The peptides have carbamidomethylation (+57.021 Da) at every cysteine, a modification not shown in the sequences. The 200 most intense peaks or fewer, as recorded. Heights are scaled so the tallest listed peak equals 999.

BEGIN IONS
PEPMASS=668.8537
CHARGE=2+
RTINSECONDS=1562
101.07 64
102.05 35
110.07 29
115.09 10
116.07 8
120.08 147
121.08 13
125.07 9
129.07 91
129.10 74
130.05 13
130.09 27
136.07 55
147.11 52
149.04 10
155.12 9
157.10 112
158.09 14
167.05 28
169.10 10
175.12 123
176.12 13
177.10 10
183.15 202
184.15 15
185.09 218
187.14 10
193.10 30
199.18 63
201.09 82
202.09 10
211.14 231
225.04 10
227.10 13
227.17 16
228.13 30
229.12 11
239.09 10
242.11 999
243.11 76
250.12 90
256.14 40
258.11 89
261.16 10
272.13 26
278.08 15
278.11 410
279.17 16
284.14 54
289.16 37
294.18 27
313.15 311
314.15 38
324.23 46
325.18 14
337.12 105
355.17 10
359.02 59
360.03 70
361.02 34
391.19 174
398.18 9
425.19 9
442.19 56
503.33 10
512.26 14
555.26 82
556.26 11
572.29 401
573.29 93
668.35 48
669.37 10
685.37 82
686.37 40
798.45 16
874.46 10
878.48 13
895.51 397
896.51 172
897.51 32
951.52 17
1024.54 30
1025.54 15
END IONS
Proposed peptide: (+27.99)-GVGAEPLLPWNR
Match confidence: fairly confident
Modified residues: formylation on the N-terminus
Chemical formula: C61H93N17O17
Calculated monoisotopic mass: 1335.6935 Da
Mass error: -0.5 ppm
Share of listed intensity explained: 71%
Backbone bonds with an ion: 9 of 11
Precursor neutral mass: 1335.693 Da
Residues the ladder does not order: G1-V2, P9-W10
Fragment ions:
mz,ion
175.12,y(1)
289.16,y(2)
572.29,y(4)
685.37,y(5)
798.45,y(6)
895.51,y(7)
185.09,b(2)
242.11,b(3)
313.15,b(4)
442.19,b(5)
158.09,y(1)-NH3
272.13,y(2)-NH3
555.26,y(4)-NH3
878.48,y(7)-NH3
157.10,a(2)
101.07,internal-GA-CO
129.07,internal-GA
183.15,internal-PL-CO
199.18,internal-LL-CO
201.09,internal-AE
211.14,internal-PL
227.10,internal-EP
227.17,internal-LL
228.13,internal-VGA
256.14,internal-PW-CO
258.11,internal-GAE
284.14,internal-PW
324.23,internal-PLL
398.18,internal-PWN
102.05,immonium E
176.12,y(1) isotope
184.15,internal-PL-CO isotope
202.09,internal-AE isotope
243.11,b(3) isotope
314.15,b(4) isotope
573.29,y(4) isotope
896.51,y(7) isotope
897.51,y(7) 2nd isotope

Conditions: Enzyme used for proteolysis: trypsin. Fragment spectra were generated by HCD and measured on Q Exactive HF.